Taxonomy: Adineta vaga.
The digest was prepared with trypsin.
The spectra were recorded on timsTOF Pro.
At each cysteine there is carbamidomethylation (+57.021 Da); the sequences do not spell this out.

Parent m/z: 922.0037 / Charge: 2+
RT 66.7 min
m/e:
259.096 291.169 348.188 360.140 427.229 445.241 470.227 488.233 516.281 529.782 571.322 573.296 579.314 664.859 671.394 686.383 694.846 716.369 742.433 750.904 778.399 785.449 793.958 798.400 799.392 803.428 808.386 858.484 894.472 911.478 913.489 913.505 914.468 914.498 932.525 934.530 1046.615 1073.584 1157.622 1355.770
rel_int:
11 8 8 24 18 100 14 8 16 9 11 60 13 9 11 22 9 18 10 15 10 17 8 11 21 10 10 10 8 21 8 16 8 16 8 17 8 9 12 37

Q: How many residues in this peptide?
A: Residues: 18.

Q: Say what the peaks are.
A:
259.10 b2
291.17 y3
348.19 y4
360.14 b3
427.23 y5-H2O
445.24 y5
470.23 b4-H2O
488.23 b4
516.28 y6
529.78 b9^2+
571.32 PNVIF internal
573.30 y7
579.31 b10^2+
686.38 y8
742.43 y15^2+
785.45 y9
798.40 b7
894.47 b8-NH3
911.48 b8
913.49 p-NH3^2+
914.50 y10-H2O
932.53 y10
1157.62 b10
1355.77 y14

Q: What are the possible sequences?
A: (+42.01)-TDTKPNVIFVIGAPGSGK - 99%

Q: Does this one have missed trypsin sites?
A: No missed sites.

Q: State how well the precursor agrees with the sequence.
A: The expected m/z is 922.0016, making the error +2.2 ppm.

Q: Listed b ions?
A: b2, b3, b4, b7, b8, b9 and b10.